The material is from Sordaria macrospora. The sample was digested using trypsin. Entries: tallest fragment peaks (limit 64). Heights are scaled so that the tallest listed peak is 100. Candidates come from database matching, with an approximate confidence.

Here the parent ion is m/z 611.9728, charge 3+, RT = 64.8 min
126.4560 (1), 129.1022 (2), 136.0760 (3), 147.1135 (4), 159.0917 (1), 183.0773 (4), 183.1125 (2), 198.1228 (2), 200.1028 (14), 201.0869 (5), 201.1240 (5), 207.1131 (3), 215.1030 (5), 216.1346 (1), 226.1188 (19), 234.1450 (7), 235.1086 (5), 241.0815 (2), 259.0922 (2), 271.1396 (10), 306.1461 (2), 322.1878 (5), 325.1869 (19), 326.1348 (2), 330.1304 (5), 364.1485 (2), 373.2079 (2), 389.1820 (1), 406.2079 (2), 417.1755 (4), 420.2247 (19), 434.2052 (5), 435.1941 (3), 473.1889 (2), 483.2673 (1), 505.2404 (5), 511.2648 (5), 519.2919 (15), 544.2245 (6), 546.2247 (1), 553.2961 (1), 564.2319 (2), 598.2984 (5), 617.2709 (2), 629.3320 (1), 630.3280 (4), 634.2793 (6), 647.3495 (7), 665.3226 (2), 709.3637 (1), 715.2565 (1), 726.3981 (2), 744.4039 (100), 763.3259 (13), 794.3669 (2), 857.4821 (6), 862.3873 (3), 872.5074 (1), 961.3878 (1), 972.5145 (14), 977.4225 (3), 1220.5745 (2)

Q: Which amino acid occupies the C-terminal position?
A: K, lysine.

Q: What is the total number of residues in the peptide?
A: It has 16 residues.

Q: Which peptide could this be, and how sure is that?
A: AQAYAEEVDIPQVWSK
Certainty: secure

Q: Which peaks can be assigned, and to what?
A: {"y6": 744.4039, "y3": 420.2247, "int(PQV)": 325.1869, "int(PQ)": 226.1188, "y4": 519.2919, "b2": 200.1028, "y8": 972.5145, "b7": 763.3259, "b3": 271.1396, "y5": 647.3495, "y2": 234.1450, "y7": 857.4821, "b6": 634.2793, "int(PQVW)": 511.2648, "int(VD)": 215.1030, "int(AY)": 235.1086, "int(AE)": 201.0869, "b5": 505.2404, "int(AEE)": 330.1304, "int(PQVWS)": 598.2984, "b4": 434.2052, "b4-NH3": 417.1755, "b2-NH3": 183.0773, "y5-NH3": 630.3280, "y1": 147.1135, "Imm-Y": 136.0760, "b8": 862.3873, "b9": 977.4225, "int(AY-CO)": 207.1131, "y1-H2O": 129.1022, "y6-H2O": 726.3981, "a4": 406.2079, "int(EE-H2O)": 241.0815, "int(EE)": 259.0922, "int(YAE)": 364.1485, "int(AYA)": 306.1461, "int(PQ-CO)": 198.1228, "int(EEVD)": 473.1889, "y2-H2O": 216.1346, "Imm-W": 159.0917}

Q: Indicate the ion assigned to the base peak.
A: The ion y6 gives the peak at m/z 744.4039; it corresponds to the last 6 residues (PQVWSK), charge 1+.

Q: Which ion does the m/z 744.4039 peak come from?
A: That's y6 at m/z 744.4039, in other words the last 6 residues (PQVWSK), charge 1+.

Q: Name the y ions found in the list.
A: y1, y2, y3, y4, y5, y6, y7 and y8.